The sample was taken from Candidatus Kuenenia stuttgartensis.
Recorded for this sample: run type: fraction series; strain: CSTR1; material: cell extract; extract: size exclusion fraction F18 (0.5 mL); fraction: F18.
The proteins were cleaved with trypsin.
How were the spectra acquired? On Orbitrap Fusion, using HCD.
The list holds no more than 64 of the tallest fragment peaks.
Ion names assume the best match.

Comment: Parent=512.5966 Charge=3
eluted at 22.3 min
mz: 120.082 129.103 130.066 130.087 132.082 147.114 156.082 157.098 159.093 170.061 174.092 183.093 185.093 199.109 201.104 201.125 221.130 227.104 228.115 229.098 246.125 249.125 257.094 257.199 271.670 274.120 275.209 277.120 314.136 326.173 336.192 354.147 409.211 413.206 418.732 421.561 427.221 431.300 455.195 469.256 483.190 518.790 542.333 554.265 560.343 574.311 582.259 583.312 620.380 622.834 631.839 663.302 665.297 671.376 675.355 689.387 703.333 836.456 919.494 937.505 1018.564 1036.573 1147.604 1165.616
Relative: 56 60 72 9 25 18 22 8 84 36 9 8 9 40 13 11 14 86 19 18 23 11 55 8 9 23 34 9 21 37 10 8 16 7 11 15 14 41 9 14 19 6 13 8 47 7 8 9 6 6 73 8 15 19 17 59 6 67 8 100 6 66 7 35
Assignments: 147.11 = y1 +K, 275.21 = y2 +K, 431.30 = y4 +GV, 560.34 = y5 +E, 689.39 = y6 +E, 836.46 = y7 +F, 418.73 = y7(2+), 937.51 = y8 +T, 469.26 = y8(2+), 1036.57 = y9 +V, 518.79 = y9(2+), 1165.62 = y10 +E, 583.31 = y10(2+), 631.84 = y11(2+) +P, 421.56 = y11(3+), 675.36 = y12(2+) +S, 274.12 = b2 +WS, 129.10 = y1-H2O, 130.09 = y1-NH3, 257.20 = y2-H2O, 542.33 = y5-H2O, 271.67 = y5-H2O(2+), 671.38 = y6-H2O, 336.19 = y6-H2O(2+), 919.49 = y8-H2O, 1018.56 = y9-H2O, 1147.60 = y10-H2O, 574.31 = y10-H2O(2+), 622.83 = y11-H2O(2+), 246.13 = a2, 157.10 = internal-GV, 185.09 = internal-SP, 199.11 = internal-PE-CO, 201.13 = internal-VT, 221.13 = internal-TF-CO, 227.10 = internal-PE, 249.13 = internal-TF, 277.12 = internal-FE, 314.14 = internal-SPE, 326.17 = internal-PEV, 413.21 = internal-SPEV, 427.22 = internal-PEVT, 703.33 = internal-PEVTFE, 120.08 = immonium F, 159.09 = immonium W
Peptide: WSPEVTFEEGVKK [very high]
Modifications: none; Theoretical neutral mass: 1534.7668 Da; Matched intensity: 77%; Bond coverage: 11 of 12; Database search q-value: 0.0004